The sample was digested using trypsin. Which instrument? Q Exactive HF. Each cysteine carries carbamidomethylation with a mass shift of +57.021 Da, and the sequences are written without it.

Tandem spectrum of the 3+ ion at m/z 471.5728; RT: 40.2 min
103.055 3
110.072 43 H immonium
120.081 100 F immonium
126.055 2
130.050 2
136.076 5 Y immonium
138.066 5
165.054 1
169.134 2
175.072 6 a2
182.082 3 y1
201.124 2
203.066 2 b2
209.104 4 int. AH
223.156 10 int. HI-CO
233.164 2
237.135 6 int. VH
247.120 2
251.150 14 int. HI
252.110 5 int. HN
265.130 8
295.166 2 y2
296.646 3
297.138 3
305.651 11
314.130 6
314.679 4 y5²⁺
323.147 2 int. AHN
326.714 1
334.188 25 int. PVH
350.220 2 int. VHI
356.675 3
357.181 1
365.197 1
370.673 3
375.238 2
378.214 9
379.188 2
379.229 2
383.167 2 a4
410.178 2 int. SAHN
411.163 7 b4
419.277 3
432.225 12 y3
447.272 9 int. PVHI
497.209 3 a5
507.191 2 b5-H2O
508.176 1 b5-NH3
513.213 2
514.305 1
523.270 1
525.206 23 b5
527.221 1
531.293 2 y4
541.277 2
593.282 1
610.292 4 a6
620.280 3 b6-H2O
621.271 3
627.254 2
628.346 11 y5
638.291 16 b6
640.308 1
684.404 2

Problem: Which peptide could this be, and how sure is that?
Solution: DSAHNLFPVHIY, confident

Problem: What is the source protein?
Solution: Vitellogenin B (A0A4Y5R7W2, Locusta migratoria), residues 123 to 134 (not unique: other genes encoding it, 1).

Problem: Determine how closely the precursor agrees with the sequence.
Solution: Theoretical m/z 471.5701; mass error +5.7 ppm.